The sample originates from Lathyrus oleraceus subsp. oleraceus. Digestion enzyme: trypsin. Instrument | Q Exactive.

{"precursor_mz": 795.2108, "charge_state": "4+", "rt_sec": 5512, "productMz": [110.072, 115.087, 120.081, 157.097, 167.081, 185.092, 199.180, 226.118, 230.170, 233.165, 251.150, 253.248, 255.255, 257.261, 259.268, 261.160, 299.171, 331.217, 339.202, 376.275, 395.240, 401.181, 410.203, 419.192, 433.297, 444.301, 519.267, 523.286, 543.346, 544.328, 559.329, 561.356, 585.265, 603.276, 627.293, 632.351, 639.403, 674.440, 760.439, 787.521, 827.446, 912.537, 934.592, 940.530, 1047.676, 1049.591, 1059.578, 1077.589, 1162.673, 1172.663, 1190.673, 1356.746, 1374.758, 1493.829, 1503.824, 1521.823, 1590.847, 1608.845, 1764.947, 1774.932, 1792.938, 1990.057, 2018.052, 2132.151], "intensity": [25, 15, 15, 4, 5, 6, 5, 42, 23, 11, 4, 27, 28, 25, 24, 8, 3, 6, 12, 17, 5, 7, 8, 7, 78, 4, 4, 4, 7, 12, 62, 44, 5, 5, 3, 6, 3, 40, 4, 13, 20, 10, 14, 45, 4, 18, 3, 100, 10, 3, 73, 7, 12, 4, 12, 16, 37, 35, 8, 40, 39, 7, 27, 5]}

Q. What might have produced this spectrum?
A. (+229.16)-TIDPNGLHLPSFSPSPQLIFIIQGK(+229.16), 99%

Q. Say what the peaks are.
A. 1077.589: b8; 433.297: y2; 1190.673: b9; 559.329: b3; 940.530: b7; 561.356: y3; 226.118: PQ internal; 1774.932: b15-18; 674.440: y4; 1792.938: b15; 1590.847: b13-18; 1608.845: b13; 2018.052: b17; 110.072: H immonium; 230.170: tag ion; 827.446: b6; 1049.591: a8; 376.275: y1; 1521.823: b12; 120.081: F immonium; 934.592: y6; 787.521: y5; 339.202: PQL internal; 544.328: y3-17; 1503.824: b12-18; 1374.758: b11; 233.165: IF-28 internal; 1162.673: a9; 912.537: a7; 410.203: PSPQ internal; 1764.947: a15; 261.160: IF internal; 1990.057: a17; 419.192: PSFS internal; 1356.746: b11-18; 543.346: y3-18; 632.351: PNGLHL internal; 185.092: PS internal; 331.217: b1; 603.276: PSFSPS internal; 167.081: PS-18 internal; 519.267: PNGLH internal; 444.301: b2; 1047.676: y7; 251.150: LH internal; 1493.829: a12; 157.097: PS-28 internal; 523.286: PSPQL internal; 1172.663: b9-18; 1059.578: b8-18; 299.171: IQG internal

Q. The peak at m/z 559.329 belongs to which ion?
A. The ion at m/z 559.329 is b3, corresponding to the first 3 residues (TID), charge 1+.

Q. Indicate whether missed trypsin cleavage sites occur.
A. Missed sites: 0.

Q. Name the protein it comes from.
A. Legumin J (LEGJ, P05692, Pisum sativum), residues 75 to 99 (other genes whose proteins hold it: 3).